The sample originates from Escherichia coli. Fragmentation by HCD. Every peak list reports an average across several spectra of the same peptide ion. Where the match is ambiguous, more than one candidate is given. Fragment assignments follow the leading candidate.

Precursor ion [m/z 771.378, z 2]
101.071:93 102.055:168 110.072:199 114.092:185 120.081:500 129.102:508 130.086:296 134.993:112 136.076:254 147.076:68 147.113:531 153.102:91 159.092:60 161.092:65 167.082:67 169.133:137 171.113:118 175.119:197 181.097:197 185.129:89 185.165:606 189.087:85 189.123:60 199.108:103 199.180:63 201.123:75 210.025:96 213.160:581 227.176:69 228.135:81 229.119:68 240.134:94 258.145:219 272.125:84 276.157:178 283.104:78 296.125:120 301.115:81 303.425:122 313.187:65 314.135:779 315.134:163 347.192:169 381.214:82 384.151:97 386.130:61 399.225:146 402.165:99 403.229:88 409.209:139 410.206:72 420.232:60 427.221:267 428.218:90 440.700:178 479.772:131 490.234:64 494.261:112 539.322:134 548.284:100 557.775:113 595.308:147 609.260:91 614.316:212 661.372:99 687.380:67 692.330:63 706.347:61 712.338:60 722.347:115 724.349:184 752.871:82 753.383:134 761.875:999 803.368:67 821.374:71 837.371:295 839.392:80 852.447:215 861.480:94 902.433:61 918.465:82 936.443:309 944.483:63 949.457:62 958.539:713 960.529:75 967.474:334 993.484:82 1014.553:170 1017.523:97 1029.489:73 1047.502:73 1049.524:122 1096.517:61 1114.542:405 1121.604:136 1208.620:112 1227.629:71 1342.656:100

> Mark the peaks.
147.113 y(1)+ +K
276.157 y(2)+ +E
347.192 y(3)+ +A
494.261 y(4)+ +F
595.308 y(5)+ +T
724.349 y(6)+ +E
852.447 y(7)+ +K
967.474 y(8)+ +D
1114.542 y(9)+ +F
557.775 y(9)++
1227.629 y(10)+ +L
614.316 y(10)++
1342.656 y(11)+ +D
315.134 b(3)+ +(+43.01)-VGD
428.218 b(4)+ +L
129.102 y(1)-H2O+
130.086 y(1)-NH3+
258.145 y(2)-H2O+
706.347 y(6)-H2O+
949.457 y(8)-H2O+
410.206 b(4)-H2O+
102.055 immonium E
120.081 immonium F

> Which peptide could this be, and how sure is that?
(+43.01)-VGDLFDKETFAEK - 0.99

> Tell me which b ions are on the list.
b3 and b4.

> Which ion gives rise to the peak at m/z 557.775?
The peak at m/z 557.775 belongs to y(9)++, i.e. the last 9 residues (FDKETFAEK), charge 2+.

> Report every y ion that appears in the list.
y1, y2, y3, y4, y5, y6, y7, y8, y9, y10 and y11.